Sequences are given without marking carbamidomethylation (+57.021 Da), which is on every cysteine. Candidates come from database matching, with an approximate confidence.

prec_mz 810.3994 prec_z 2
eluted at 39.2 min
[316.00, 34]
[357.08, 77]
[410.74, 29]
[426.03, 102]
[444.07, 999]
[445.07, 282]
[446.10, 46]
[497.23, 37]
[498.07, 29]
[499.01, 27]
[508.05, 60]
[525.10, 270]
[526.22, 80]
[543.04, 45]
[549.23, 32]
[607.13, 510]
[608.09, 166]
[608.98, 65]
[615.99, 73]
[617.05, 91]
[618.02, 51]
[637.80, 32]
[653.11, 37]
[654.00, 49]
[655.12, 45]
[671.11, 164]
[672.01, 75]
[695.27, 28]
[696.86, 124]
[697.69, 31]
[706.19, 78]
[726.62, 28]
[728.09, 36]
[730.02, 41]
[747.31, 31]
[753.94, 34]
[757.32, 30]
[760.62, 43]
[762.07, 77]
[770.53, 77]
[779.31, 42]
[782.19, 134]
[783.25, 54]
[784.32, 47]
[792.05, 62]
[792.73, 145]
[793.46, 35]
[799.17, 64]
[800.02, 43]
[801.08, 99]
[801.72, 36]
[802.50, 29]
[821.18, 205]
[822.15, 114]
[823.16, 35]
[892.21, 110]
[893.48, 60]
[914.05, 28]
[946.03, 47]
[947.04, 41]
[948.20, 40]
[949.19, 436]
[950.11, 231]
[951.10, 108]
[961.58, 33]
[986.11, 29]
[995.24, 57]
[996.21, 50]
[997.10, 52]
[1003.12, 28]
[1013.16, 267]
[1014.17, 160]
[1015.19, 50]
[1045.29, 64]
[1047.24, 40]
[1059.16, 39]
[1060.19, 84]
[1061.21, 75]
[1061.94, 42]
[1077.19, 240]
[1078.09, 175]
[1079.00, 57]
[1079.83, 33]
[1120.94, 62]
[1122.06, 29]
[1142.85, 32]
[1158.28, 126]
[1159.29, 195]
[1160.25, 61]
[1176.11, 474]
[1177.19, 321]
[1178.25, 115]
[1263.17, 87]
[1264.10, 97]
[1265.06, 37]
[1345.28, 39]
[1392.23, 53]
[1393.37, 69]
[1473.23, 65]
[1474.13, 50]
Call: NIESVQGADVYPAEK
Reliability: high, 99%
Formula: C70H110N18O26 | Theoretical neutral mass: 1618.7839 Da | Precursor error: +0.2 ppm | Matched intensity: 62% | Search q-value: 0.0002 | Residues whose order the peaks leave open: N1-I2, S4-V5, Y11-K15
Peaks accounted for: b3 at 357.08 | b4-H2O or y4-H2O at 426.03 | y4 or b4 at 444.07 | b5-H2O at 525.10 | b5-H2O iso1 at 526.22 | b5 at 543.04 | y5 at 607.13 | y5 iso1 at 608.09 | b6-H2O at 653.11 | b6-NH3 at 654.00 | b6 at 671.11 | b6 iso1 at 672.01 | y13(2+) at 696.86 | y6 at 706.19 | b7 at 728.09 | b8-NH3 at 782.19 | b8-NH3 iso1 at 783.25 | b8 at 799.17 | b8 iso1 at 800.02 | precursor-H2O(2+) at 801.08 | y7 at 821.18 | y7 iso1 at 822.15 | y8 at 892.21 | y9 at 949.19 | y9 iso1 at 950.11 | b10-H2O at 995.24 | b10 at 1013.16 | b10 iso1 at 1014.17 | y10-NH3 at 1060.19 | y10 at 1077.19 | y10 iso1 at 1078.09 | b11-H2O or y11-H2O at 1158.28 | b11-NH3 or y11-NH3 at 1159.29 | y11 or b11 at 1176.11 | y12 at 1263.17

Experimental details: Peptides were generated by digestion with trypsin. The spectra were recorded with CID fragmentation. Fragments were measured at unit resolution, so match them within 0.5 m/z.